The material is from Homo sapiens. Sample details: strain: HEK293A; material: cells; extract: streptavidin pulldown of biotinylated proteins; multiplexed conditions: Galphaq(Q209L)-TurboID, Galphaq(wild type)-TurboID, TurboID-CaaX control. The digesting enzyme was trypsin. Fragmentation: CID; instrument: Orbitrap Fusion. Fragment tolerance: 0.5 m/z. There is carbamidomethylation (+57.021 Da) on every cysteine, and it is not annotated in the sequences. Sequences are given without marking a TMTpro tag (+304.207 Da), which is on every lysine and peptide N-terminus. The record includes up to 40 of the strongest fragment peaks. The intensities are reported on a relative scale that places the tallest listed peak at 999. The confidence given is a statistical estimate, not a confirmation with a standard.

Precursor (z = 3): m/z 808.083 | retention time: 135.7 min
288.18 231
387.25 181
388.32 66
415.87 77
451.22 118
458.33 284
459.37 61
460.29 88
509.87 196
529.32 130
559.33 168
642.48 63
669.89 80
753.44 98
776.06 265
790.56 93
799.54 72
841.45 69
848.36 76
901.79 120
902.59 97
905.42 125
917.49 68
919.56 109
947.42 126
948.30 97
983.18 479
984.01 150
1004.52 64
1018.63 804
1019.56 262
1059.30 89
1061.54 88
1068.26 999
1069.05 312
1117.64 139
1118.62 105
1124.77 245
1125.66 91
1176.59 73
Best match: EQANTAVVEDGSDCLAAVLR - 99%
Mods: only the fixed ones
Molecular formula: C94[13C]7H169N27[15N]2O37S
Share of listed intensity explained: 70%
Bond coverage: 14 of 19
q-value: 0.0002
Protein: Microtubule-actin cross-linking factor 1, isoforms 6/7 (MACF1, O94854)
Location: 365-384
Taxon: Homo sapiens
Neutral mass: 2421.227 Da
Fragment annotation:
288.18 231 y2
387.25 181 y3
388.32 66 y3 isotope
415.87 77 ?
451.22 118 ?
458.33 284 y4
459.37 61 ?
460.29 88 b6 2+
509.87 196 b7 2+
529.32 130 y5
559.33 168 b8 2+
642.48 63 y6
669.89 80 ?
753.44 98 b12 2+
776.06 265 ?
790.56 93 ?
799.54 72 ?
841.45 69 ?
848.36 76 b5
901.79 120 ?
902.59 97 ?
905.42 125 ?
917.49 68 y8
919.56 109 b6
947.42 126 b15 2+
948.30 97 ?
983.18 479 b16 2+
984.01 150 ?
1004.52 64 y9
1018.63 804 b17 2+ or b7
1019.56 262 ?
1059.30 89 b18-H2O 2+
1061.54 88 y10
1068.26 999 b18 2+
1069.05 312 ?
1117.64 139 b8
1118.62 105 b8 isotope
1124.77 245 b19 2+
1125.66 91 ?
1176.59 73 y11